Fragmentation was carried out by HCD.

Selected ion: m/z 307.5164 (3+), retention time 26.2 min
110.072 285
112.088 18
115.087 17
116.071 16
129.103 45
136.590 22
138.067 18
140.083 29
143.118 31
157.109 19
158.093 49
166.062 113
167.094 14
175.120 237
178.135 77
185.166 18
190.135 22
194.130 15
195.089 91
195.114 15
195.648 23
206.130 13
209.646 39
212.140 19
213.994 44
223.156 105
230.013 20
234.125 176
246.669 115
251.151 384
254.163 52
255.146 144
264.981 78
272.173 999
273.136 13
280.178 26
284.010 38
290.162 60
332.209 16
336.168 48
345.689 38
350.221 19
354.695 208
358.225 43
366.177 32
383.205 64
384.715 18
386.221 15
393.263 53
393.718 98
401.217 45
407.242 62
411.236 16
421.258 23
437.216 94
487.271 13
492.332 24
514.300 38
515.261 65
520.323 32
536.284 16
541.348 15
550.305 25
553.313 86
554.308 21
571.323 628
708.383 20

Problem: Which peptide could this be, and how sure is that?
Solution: {"VLHGIEPR": "99%"}

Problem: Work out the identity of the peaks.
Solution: y2 272.17; y5 571.32; internal LH 251.15; imm(H) 110.07; y1 175.12; y6++ 354.70; y2-NH3 255.15; internal LH-CO 223.16; internal HGIE 437.22; internal HG 195.09; y5-H2O 553.31; y3-H2O 383.21; b4 407.24; y2-H2O 254.16; y1-NH3 158.09; y3 401.22; y6-H2O++ 345.69; y4 514.30; b5 520.32; a5 492.33; internal LHGI 421.26; y2++ 136.59; y6 708.38; b3 350.22; y1-H2O 157.11; a2 185.17; imm(R-NH3) 112.09; y7++ 411.24; b3-H2O 332.21; internal HG-CO 167.09

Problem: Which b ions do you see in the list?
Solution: b3, b4 and b5.